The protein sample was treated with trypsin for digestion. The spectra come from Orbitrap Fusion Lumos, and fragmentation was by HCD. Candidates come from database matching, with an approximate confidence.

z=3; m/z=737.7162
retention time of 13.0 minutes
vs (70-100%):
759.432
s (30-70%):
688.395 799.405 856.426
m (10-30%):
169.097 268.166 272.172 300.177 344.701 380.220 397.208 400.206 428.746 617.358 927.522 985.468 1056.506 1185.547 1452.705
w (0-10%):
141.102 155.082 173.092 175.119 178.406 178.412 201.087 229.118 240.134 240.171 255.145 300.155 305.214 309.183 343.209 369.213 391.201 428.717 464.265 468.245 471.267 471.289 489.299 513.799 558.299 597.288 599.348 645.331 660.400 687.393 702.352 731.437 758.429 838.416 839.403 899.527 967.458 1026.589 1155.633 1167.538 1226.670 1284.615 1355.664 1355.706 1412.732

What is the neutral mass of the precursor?
M = (m/z − 1.00728) × 3 = 2210.127 Da.

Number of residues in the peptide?
Its length is 20 residues.

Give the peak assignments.
  175.119 y1 +R
  272.172 y2 +P
  343.209 y3 +A
  471.267 y4 +Q
  558.299 y5 +S
  645.331 y6 +S
  702.352 y7 +G
  799.405 y8 +P
  400.206 y8++
  856.426 y9 +G
  428.717 y9++
  985.468 y10 +E
  1056.506 y11 +A
  1185.547 y12 +E
  1284.615 y13 +V
  1355.664 y14 +A
  1452.705 y15 +P
  489.299 b2 +(+304.21)-PS
  617.358 b3 +Q
  688.395 b4 +A
  759.432 b5 +A
  927.522 b7 +PA
  1026.589 b8 +V
  1155.633 b9 +E
  1226.670 b10 +A
  1355.706 b11 +E
  1412.732 b12 +G
  255.145 y2-NH3
  391.201 y8-H2O++
  838.416 y9-H2O
  839.403 y9-NH3
  967.458 y10-H2O
  1167.538 y12-H2O
  471.289 b2-H2O
  599.348 b3-H2O
  660.400 a4
  731.437 a5
  899.527 a7
  141.102 int(AP-CO)
  155.082 int(GP)
  169.097 int(AP)
  173.092 int(EA-CO)
  201.087 int(EA)
  229.118 int(VE)
  240.134 int(AAP)
  268.166 int(PAV)
  300.155 int(AVE)
  397.208 int(PAVE)
  468.245 int(PAVEA)
  597.288 int(PAVEAE)
  305.214 intact tag

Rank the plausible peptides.
(+304.21)-PSQAAPAVEAEGPGSSQAPR, probability 0.99